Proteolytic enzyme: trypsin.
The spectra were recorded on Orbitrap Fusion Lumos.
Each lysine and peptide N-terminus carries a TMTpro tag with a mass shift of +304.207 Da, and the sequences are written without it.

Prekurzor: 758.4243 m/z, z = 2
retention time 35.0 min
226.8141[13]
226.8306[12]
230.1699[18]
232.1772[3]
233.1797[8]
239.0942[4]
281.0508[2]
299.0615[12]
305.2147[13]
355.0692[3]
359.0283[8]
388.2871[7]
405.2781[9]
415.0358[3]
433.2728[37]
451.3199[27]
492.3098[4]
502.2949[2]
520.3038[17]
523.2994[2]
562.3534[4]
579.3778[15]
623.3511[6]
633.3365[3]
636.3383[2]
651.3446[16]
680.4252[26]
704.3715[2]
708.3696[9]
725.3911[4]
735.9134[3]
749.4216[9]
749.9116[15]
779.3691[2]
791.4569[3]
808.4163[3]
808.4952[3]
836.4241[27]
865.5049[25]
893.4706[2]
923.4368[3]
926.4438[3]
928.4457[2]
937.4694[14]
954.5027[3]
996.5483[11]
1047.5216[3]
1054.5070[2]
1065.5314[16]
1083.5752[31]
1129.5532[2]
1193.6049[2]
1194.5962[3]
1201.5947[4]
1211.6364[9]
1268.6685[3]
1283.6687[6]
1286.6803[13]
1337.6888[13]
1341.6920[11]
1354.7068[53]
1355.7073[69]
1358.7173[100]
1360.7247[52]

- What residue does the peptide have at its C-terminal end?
  The residue is lysine (K).

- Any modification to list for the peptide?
  The answer is no.

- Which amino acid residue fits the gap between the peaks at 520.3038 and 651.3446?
  For a gap of 131.0408, the match is methionine (M), with residue mass 131.0405.

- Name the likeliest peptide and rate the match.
  QSMGQTQK (99%)

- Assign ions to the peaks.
  451.32 (y1), 579.38 (y2), 680.43 (y3), 865.50 (y5), 996.55 (y6), 1083.58 (y7), 433.27 (b1), 520.30 (b2), 651.34 (b3), 708.37 (b4), 836.42 (b5), 937.47 (b6), 1065.53 (b7), 562.35 (y2-NH3), 791.46 (y4-NH3), 502.29 (b2-H2O), 633.34 (b3-H2O), 1047.52 (b7-H2O), 405.28 (a1), 492.31 (a2), 623.35 (a3), 749.42 (parent-H2O 2+), 749.91 (parent-NH3 2+), 305.21 (cleaved tag)

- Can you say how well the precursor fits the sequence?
  Theoretical m/z = 758.4259, thus error = -2.1 ppm.

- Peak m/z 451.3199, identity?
  The ion at m/z 451.3199 is y1, corresponding to the last residue (K), charge 1+.

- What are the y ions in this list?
  y1, y2, y3, y5, y6 and y7.